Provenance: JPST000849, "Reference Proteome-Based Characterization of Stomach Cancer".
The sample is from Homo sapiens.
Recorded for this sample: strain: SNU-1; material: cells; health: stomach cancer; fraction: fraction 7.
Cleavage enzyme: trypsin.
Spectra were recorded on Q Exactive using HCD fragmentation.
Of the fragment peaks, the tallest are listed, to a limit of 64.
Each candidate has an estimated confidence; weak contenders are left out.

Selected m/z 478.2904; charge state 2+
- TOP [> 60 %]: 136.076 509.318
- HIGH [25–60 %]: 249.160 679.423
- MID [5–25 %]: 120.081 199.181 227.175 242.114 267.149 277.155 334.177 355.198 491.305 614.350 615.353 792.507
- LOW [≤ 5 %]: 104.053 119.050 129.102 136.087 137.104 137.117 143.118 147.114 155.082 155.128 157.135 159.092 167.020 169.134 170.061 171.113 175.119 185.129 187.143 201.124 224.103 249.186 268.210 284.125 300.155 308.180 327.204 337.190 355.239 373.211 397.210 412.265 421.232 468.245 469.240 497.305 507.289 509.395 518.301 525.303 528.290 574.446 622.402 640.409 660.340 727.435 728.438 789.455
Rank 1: YLGLPGSLK[Label:13C(6)15N(2)]
Reliability: 99%
Runners-up: n/a
Modified residues: a heavy SILAC label on K9; Chemical formula: C39[13C]6H74N8[15N]2O12; Bond coverage: 7 of 8; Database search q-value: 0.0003; Species: Homo sapiens; Stretches of unproven order: G6-S7
Annotated peaks:
m/z 136.08: imm(Y)
m/z 137.12: y1-H2O
m/z 143.12: int(LG-CO)
m/z 155.08: int(PG)
m/z 155.13: y1
m/z 171.11: int(LG)
m/z 201.12: int(SL)
m/z 224.10: int(PGS-H2O)
m/z 242.11: int(PGS)
m/z 249.16: a2
m/z 268.21: y2
m/z 277.16: b2
m/z 334.18: b3
m/z 355.20: int(LPGS)
m/z 412.27: y4
m/z 491.31: y5-H2O
m/z 509.32: y5
m/z 622.40: y6
m/z 679.42: y7
m/z 792.51: y8